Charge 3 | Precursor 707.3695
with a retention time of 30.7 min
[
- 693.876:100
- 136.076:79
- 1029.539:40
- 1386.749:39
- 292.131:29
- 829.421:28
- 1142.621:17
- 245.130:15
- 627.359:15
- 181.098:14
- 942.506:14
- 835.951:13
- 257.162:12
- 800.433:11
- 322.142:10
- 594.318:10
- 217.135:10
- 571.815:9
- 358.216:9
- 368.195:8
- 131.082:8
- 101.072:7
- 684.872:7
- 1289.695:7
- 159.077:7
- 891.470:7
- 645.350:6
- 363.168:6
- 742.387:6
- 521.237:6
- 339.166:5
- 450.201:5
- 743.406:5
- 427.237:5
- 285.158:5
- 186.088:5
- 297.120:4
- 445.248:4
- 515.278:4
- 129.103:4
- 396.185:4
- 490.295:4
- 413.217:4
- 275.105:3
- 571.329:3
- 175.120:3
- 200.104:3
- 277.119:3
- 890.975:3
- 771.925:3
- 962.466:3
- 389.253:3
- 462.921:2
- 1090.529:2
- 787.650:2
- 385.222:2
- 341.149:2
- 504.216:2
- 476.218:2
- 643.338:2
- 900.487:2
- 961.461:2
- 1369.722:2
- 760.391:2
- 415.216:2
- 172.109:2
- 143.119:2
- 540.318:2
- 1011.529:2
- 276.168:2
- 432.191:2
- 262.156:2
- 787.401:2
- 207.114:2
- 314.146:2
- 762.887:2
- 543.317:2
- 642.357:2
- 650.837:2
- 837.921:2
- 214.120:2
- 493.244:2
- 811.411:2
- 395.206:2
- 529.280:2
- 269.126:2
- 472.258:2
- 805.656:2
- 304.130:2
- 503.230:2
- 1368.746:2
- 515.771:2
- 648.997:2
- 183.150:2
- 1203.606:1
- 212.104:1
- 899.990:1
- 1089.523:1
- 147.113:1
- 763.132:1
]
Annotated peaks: 693.876 y12^2+; 136.076 Imm-Y; 1029.539 y9; 1386.749 y12; 292.131 internal YQ; 829.421 y7; 1142.621 y10; 245.130 internal PF; 627.359 y5; 942.506 y8; 835.951 y16^2+; 800.433 y15^2+; 322.142 b3; 217.135 internal PF-CO; 571.815 y10^2+; 358.216 internal PFL; 131.082 a2; 101.072 Imm-Q; 684.872 y12-H2O^2+; 1289.695 y11; 159.077 b2; 891.470 y17-NH3^2+; 645.350 y11^2+; 363.168 internal AYQ; 742.387 y6; 521.237 b5; 450.201 b4; 743.406 y13^2+; 285.158 internal AGGV; 186.088 internal AGG; 445.248 internal PFLS; 515.278 y9^2+; 175.120 y1; 200.104 internal QA; 890.975 y17-H2O^2+; 771.925 y14^2+; 389.253 y3; 504.216 b5-NH3; 900.487 y17^2+ isotope; 1369.722 y12-NH3; 415.216 y7^2+; 172.109 internal QA-CO; 1011.529 y9-H2O; 276.168 y2; 432.191 b4-H2O; 314.146 internal QAGG; 214.120 internal GGV; 493.244 a5; 811.411 y7-H2O; 304.130 b3-H2O; 503.230 b5-H2O; 1368.746 y12-H2O; 899.990 y17^2+
Interpretation: SAYQAGGVPFLSISDHTLTR, probability 99%
Theoretical neutral mass: 2119.0698 Da
Mass error: +7.9 ppm
Explained intensity: 80%
Backbone bonds with an ion: 17 of 19
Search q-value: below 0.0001
From protein: Peptidase M29 aminopeptidase II (DEACI_1959, A0A8S0W925)

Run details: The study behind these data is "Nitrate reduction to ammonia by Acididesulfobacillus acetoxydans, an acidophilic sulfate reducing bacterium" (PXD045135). Sampled organism(s): Acididesulfobacillus acetoxydans. Sample details: strain: DSM 29876; material: cells; medium: anoxic basal medium with glycerol and yeast extract; time: mid-exponential phase; treatment: nitrate as electron acceptor (20 mM nitrate). Proteins were cut into peptides with trypsin. The fragmentation method was HCD, and the measurements were made on Orbitrap Exploris 480.